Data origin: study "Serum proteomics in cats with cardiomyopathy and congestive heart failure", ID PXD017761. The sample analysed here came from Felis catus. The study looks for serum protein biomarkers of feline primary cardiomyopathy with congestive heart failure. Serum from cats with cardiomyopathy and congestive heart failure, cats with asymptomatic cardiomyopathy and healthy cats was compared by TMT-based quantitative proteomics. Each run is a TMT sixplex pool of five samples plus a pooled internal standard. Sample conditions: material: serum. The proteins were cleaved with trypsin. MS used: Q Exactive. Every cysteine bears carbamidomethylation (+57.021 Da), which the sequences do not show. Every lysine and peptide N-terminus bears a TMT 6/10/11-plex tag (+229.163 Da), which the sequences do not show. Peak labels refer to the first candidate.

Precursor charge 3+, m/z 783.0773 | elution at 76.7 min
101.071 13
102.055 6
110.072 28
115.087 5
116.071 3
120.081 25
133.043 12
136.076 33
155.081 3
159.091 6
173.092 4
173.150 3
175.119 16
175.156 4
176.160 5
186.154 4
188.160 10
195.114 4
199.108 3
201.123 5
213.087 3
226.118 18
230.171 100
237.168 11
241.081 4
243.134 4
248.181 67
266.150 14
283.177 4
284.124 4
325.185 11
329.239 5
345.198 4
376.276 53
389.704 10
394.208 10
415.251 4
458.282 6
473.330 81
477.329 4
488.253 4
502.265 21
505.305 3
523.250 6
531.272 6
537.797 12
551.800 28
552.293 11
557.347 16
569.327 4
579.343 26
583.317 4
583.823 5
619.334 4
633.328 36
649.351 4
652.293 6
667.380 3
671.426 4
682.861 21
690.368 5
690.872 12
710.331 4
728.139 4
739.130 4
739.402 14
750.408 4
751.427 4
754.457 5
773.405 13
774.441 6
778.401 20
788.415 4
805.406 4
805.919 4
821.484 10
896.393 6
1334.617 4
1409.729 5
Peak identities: imm. Q (101.071), imm. E (102.055), imm. H (110.072), imm. Y (136.076), y2-H2O (201.123), tag ion (230.171), internal PPA (266.150), b4++ (325.185), b5++ (389.704), internal PPAQ (394.208), b2 (415.251), internal PQVY (488.253), b7++ (502.265), internal PPAQE (523.250), b8++ (551.800), b9++ (633.328), b4 (649.351), internal PPAQEE (652.293), b10++ (682.861), b11++ (739.402), a5 (750.408), b5 (778.401)
ID: GQPHEPQVYVLPPAQEELS
Estimated confidence: 0.70
Observed mass: 2346.210 Da